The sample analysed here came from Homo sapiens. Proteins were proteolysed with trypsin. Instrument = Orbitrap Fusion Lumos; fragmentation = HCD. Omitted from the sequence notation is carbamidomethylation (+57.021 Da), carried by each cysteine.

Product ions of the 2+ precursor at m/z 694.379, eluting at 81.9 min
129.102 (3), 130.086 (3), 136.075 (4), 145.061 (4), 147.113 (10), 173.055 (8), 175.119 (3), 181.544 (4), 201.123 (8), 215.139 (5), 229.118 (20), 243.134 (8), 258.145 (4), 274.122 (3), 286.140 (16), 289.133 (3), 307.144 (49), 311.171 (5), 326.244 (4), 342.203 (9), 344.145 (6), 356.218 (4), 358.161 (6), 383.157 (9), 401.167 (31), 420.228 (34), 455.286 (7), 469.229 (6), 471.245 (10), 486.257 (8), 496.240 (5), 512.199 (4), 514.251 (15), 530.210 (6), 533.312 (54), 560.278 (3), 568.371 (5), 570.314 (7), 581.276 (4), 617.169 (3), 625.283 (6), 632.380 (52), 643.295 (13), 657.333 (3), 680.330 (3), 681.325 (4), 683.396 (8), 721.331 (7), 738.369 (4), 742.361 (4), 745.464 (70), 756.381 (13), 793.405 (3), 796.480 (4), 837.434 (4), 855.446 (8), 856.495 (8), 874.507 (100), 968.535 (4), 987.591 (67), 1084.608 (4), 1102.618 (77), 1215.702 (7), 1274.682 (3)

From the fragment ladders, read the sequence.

At charge 2+, a precursor m/z of 694.379 gives a neutral mass of 1386.743 Da.

Beginning at water plus a proton (19.018), read the y ions from the C-terminus:
y1 147.113: +128.095 = K
y2 307.144: +160.031 = C(+57.02)
y3 420.228: +113.084 = L/I
y4 533.312: +113.084 = L/I
y5 632.380: +99.068 = V
y6 745.464: +113.084 = L/I
y7 874.507: +129.043 = E
y8 987.591: +113.084 = L/I
y9 1102.618: +115.027 = D
y10 1215.702: +113.084 = L/I
The whole peptide (MH+) lies 172.05 above the last y ion, matching maybe D + G; order not shown

b ladder, read from the N-terminal end, beginning with a proton (1.007):
b2 173.055: +172.048 = maybe D + G; order not shown
b3 286.140: +113.085 = L/I
b4 401.167: +115.027 = D
b5 514.251: +113.084 = L/I
b6 643.295: +129.044 = E
b7 756.381: +113.086 = L/I
b8 855.446: +99.065 = V
b9 968.535: +113.089 = L/I
Beyond the last b ion, up to the whole peptide (MH+, less water): 401.21 = an unresolved gap

Result: (172.048 Da)LDLELVLLCK, incomplete where a mass is shown. L is written for L/I.

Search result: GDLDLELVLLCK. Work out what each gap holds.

GD accounts for the 172.048 gap (calc. 172.048).
Whole peptide: calculated 1386.743 Da, measured 1386.743.

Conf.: 99%
Fragment assignments:
874.507	y7
1102.618	y9
745.464	y6
987.591	y8
533.312	y4
632.380	y5
307.144	y2
420.228	y3
401.167	b4
229.118	DL internal
286.140	b3
514.251	b5
643.295	b6
756.381	b7
147.113	y1
471.245	LDLE internal
383.157	b4-H2O
342.203	LDL internal
201.123	DL-CO internal
856.495	y7-H2O
855.446	b8
243.134	LE internal
486.257	a5
173.055	b2
1215.702	y10
455.286	LELV internal
625.283	b6-H2O
358.161	DLE internal
344.145	DLD internal
215.139	LE-CO internal
496.240	b5-H2O
258.145	a3
968.535	b9
326.244	LVL internal
837.434	b8-H2O
1084.608	y9-H2O
145.061	a2
356.218	LEL internal
738.369	b7-H2O
274.122	LC internal
130.086	y1-NH3
289.133	y2-H2O
129.102	y1-H2O